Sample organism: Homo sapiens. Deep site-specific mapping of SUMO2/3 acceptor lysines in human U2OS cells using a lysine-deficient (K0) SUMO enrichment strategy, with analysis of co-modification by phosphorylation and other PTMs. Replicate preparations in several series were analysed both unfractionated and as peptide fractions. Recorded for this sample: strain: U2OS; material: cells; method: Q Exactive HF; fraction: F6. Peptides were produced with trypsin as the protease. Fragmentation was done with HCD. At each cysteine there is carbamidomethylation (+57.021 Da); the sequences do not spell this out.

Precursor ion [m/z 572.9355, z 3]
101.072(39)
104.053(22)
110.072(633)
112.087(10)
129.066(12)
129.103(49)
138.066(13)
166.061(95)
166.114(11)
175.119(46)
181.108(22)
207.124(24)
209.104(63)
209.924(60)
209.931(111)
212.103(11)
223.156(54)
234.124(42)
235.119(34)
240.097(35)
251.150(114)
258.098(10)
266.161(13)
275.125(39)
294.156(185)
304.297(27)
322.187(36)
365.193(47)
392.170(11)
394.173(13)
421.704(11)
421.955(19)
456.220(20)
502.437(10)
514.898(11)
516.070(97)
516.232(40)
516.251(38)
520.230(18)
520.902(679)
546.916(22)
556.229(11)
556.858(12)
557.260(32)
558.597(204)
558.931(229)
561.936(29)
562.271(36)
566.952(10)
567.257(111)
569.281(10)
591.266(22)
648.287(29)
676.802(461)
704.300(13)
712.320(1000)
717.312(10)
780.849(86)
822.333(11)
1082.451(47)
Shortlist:
1. [+43.0058]-IHAGGRPYACAQCGR | firm
Formula: C69H109N27O21S2
Calculated mass: 1715.7733 Da
Precursor error: +6.6 ppm
Intensity explained: 69%
Labelled peaks: 175.12 -> y1, 392.17 -> y3, 520.23 -> y4, 591.27 -> y5, 822.33 -> y7, 1082.45 -> y9, 648.29 -> y11^2, 676.80 -> y12^2, 712.32 -> y13^2, 780.85 -> y14^2, 520.90 -> y14^3, 294.16 -> b2, 365.19 -> b3, 129.10 -> a1, 266.16 -> a2, 567.26 -> parent-NH3^3, 129.07 -> int AG, 181.11 -> int HA-CO, 209.10 -> int HA, 101.07 -> imm. Q, 110.07 -> imm. H, 112.09 -> imm. R-NH3